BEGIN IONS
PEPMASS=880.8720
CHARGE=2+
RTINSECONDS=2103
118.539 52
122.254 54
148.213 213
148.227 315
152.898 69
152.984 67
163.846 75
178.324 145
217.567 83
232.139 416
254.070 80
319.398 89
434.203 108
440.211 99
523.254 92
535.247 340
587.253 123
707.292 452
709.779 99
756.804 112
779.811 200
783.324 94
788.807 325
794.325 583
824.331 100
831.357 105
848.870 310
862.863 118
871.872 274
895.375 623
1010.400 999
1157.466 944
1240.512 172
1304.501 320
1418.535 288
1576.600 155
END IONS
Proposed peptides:
* LAGTNM[+15.9949]FDTSGDTSDGR 99%
Modifications: oxidation on M6
Formula: C69H109N21O31S
Error: -1.4 ppm
Share of listed intensity explained: 80%
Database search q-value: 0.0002
Precursor neutral mass: 1759.729 Da
Fragment assignments:
| m/z | ion |
|---|---|
| 232.14 | y_2 |
| 434.20 | y_4 |
| 535.25 | y_5 |
| 707.29 | y_7 |
| 794.33 | y_8 |
| 895.38 | y_9 |
| 1010.40 | y_10 |
| 1157.47 | y_11 |
| 1304.50 | y_12 |
| 1418.54 | y_13 |
| 709.78 | y_13++ |
| 1576.60 | y_15 |
| 788.81 | y_15++ |
| 824.33 | y_16++ |
| 1240.51 | y_12-CH4SO |
| 779.81 | y_15-H2O++ |
| 440.21 | b_5-NH3 |
| 587.25 | b_6-NH3 |
| 848.87 | prec-CH4SO++ |
| 871.87 | prec-H2O++ |

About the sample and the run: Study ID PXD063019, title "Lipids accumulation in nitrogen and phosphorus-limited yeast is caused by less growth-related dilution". Organisms in this study: Yarrowia lipolytica and Rhodotorula toruloides. Proteolysis was carried out with trypsin. Fragmented by HCD.